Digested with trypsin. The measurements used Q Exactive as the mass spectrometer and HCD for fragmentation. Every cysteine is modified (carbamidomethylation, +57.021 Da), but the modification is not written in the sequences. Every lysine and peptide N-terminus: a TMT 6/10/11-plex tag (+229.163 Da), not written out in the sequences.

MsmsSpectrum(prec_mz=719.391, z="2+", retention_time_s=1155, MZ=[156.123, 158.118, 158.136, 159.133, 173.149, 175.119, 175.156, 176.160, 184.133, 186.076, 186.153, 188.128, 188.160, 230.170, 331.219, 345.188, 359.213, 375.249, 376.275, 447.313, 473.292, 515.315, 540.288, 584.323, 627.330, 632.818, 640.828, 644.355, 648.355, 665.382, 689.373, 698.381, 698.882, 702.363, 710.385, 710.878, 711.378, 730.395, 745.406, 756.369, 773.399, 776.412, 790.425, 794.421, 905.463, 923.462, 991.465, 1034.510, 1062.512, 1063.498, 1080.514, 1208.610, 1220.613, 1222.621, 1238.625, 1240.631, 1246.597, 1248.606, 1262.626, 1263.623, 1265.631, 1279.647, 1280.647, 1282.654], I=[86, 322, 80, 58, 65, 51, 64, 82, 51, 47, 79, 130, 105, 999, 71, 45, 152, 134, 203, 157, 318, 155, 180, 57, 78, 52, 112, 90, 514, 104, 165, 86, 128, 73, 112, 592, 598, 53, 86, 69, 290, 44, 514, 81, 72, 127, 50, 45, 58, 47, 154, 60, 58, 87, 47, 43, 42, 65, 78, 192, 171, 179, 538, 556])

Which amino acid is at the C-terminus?
Lysine (K)

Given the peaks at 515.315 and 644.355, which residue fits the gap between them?
The two peaks differ by 129.040; this matches glutamate (E), residue mass 129.043.

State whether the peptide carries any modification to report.
Yes: dioxidation on W5.

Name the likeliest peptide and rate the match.
1. EREEW[Dioxidation]AK [probable]

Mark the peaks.
376.275 y1 | 447.313 y2 | 665.382 y3 | 794.421 y4 | 923.462 y5 | 540.288 y6 2+ | 359.213 b1 | 515.315 b2 | 644.355 b3 | 773.399 b4 | 991.465 b5 | 1062.512 b6 | 648.355 y3-NH3 | 776.412 y4-H2O | 905.463 y5-H2O | 627.330 b3-NH3 | 756.369 b4-NH3 | 331.219 a1 | 745.406 a4 | 1034.510 a6 | 710.385 precursor-H2O 2+ | 710.878 precursor-NH3 2+ | 230.170 intact tag | 711.378 precursor-NH3 2+ isotope

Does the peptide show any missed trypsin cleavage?
1; cleavage was missed after R2.

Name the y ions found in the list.
y1, y2, y3, y4, y5 and y6.

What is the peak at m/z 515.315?
You are looking at b2 at m/z 515.315, which corresponds to the first 2 residues (ER), charge 1+.